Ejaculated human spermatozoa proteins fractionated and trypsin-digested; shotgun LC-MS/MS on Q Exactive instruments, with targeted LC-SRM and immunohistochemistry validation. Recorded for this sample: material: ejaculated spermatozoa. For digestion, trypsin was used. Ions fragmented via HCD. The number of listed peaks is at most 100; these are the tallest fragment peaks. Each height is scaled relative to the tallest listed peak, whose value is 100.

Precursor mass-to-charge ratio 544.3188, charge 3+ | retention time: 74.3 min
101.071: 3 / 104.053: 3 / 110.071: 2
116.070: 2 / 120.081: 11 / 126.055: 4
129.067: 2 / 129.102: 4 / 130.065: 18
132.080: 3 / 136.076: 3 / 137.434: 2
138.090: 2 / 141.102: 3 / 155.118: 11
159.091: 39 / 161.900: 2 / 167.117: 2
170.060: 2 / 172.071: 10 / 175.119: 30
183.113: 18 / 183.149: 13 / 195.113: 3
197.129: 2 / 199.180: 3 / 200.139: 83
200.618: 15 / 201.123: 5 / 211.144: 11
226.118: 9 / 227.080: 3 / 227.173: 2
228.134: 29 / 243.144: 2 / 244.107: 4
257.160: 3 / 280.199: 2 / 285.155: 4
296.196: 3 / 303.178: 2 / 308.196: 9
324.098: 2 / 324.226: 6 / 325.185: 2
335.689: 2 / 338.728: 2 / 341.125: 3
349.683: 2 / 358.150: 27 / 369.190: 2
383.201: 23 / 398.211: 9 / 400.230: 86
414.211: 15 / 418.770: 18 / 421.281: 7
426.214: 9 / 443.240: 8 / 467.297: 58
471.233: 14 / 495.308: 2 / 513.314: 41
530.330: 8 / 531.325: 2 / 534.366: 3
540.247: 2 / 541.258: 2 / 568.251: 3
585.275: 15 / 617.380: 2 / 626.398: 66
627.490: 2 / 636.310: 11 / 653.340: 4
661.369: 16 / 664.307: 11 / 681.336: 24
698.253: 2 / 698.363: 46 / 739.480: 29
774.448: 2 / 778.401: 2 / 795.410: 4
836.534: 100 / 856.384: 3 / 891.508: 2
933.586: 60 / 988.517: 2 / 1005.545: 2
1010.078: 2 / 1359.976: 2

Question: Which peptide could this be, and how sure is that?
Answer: {"NLWGNLPPLLLPQR": 0.99}

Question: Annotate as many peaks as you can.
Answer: 101.071 is immonium Q, 159.091 is immonium W, 167.117 is PP-CO internal, 172.071 is GN internal, 175.119 is y1, 183.149 is LP-CO internal, 195.113 is PP internal, 199.180 is LL-CO internal, 200.139 is a2, 200.618 is y3++, 211.144 is LP internal, 226.118 is PQ internal, 227.173 is LL internal, 228.134 is b2, 244.107 is WG internal, 257.160 is y4++, 285.155 is GNL internal, 303.178 is y2, 308.196 is LPP internal, 324.226 is PLL internal, 325.185 is NLP internal, 358.150 is WGN internal, 383.201 is y3-NH3, 400.230 is y3, 414.211 is b3, 418.770 is y7++, 421.281 is LPPL internal, 443.240 is a4, 467.297 is y8++, 471.233 is b4, 513.314 is y4, 534.366 is PPLLL internal, 568.251 is b5-NH3, 585.275 is b5, 626.398 is y5, 681.336 is b6-NH3, 698.363 is b6, 739.480 is y6, 795.410 is b7, 836.534 is y7, 933.586 is y8, 988.517 is b9-NH3, 1005.545 is b9

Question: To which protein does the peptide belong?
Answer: Cancer/testis antigen 47A (CT47A1, Q5JQC4), residues 160 to 173.